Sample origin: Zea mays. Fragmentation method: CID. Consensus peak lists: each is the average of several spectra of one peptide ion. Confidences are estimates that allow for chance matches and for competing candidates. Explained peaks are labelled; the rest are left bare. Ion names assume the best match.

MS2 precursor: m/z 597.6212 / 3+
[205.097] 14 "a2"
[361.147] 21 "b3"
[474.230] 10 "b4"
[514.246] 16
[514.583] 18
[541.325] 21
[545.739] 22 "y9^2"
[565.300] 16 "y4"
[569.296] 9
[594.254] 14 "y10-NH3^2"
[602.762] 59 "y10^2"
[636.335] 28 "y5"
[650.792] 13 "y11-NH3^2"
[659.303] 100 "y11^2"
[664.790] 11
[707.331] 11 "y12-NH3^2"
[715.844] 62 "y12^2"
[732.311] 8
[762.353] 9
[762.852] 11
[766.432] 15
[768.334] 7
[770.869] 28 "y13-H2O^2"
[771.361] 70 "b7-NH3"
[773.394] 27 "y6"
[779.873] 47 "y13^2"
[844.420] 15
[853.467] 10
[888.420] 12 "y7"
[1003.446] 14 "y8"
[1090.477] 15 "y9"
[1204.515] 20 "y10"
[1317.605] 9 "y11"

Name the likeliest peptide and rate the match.
TMQILNSDDHANYLR - 99%

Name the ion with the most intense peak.
You are looking at y11^2 at m/z 659.303, which corresponds to the last 11 residues (LNSDDHANYLR), charge 2+.

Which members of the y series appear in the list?
y4, y5, y6, y7, y8, y9, y10, y11, y12 and y13.

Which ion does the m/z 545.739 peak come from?
Ion y9^2 is the peak at m/z 545.739: the last 9 residues (SDDHANYLR), charge 2+.

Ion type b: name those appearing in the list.
b3 and b4.